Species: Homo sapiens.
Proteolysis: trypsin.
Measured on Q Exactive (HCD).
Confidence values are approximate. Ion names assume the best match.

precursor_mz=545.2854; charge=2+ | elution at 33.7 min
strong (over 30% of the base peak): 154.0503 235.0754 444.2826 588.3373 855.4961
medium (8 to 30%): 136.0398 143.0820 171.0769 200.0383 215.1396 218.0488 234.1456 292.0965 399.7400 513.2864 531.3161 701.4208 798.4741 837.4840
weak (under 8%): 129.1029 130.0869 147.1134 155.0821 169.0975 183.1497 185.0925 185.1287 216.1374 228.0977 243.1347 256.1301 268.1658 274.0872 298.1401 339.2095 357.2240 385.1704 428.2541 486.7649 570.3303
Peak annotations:
- y1 +K, 147.1134
- y2 +S, 234.1456
- y4 +PL, 444.2826
- y5 +S, 531.3161
- y6 +G, 588.3373
- y7 +L, 701.4208
- y8 +P, 798.4741
- y8^2, 399.7400
- y9 +G, 855.4961
- y9^2, 428.2541
- b2 +SM(ox), 235.0754
- b3 +G, 292.0965
- y1-18, 129.1029
- y1-17, 130.0869
- y2-18, 216.1374
- y6-18, 570.3303
- y9-18, 837.4840
- b2-64, 171.0769
- b3-64, 228.0977
- b3-18, 274.0872
- p-64^2, 513.2864
- int. GP, 155.0821
- int. SP, 185.0925
- int. GPL, 268.1658
Potential peptides:
- SM(ox)GPLGSPLSK (very high)
Mods: oxidation on M2; Chemical formula: C46H80N12O16S; Theoretical neutral mass: 1088.5536 Da; Bonds covered: 8 of 10; Organism: Homo sapiens; Precursor neutral mass: 1088.556 Da; Peptide ends: one end was not made by the enzyme